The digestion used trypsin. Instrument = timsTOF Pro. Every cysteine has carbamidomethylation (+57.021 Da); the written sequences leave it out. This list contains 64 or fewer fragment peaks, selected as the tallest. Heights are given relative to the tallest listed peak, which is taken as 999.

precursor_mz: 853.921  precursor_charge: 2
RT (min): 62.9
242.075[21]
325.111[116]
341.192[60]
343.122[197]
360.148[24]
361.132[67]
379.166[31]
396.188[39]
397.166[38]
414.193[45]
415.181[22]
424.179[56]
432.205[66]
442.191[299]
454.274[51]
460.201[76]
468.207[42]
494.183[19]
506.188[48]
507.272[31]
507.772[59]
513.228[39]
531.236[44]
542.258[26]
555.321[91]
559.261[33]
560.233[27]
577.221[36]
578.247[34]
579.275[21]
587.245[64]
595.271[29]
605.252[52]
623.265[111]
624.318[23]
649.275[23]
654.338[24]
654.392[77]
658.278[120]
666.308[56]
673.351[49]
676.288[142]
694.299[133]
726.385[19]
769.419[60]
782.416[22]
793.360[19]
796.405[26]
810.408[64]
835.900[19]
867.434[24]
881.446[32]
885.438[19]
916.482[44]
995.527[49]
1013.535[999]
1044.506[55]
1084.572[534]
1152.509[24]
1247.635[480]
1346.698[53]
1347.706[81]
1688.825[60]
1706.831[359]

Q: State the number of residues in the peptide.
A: Its length is 16 residues.

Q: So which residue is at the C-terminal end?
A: Lysine, K.

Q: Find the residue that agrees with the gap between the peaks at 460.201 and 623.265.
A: Observed difference: 163.064. Matching residue: tyrosine (Y). Residue mass: 163.063.

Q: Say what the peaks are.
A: y3 = 341.192 | y4 = 454.274 | y5 = 555.321 | y6 = 654.392 | y7 = 769.419 | y8 = 916.482 | y9 = 1013.535 | y9 2+ = 507.272 | y10 = 1084.572 | y11 = 1247.635 | y11 2+ = 624.318 | y12 = 1346.698 | y15 2+ = 796.405 | b4 = 361.132 | b5 = 460.201 | b6 = 623.265 | b7 = 694.299 | b11 = 1152.509 | y9-H2O = 995.527 | b3-H2O = 242.075 | b4-H2O = 343.122 | b5-H2O = 442.191 | b6-H2O = 605.252 | b7-H2O = 676.288 | a5 = 432.205 | a6 = 595.271 | a7 = 666.308 | parent = 1706.831 | int. PFDVTL = 673.351 | y12 iso1 = 1347.706

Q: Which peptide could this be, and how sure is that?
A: DGSTVYAPFDVTLHGK, probability 0.99

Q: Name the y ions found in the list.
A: y3, y4, y5, y6, y7, y8, y9, y10, y11, y12 and y15.

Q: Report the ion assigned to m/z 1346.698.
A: Ion: y12. m/z: 1346.698. Corresponds to the last 12 residues (VYAPFDVTLHGK), charge 1+.

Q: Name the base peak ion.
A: m/z 1013.535 = y9; the last 9 residues (PFDVTLHGK), charge 1+.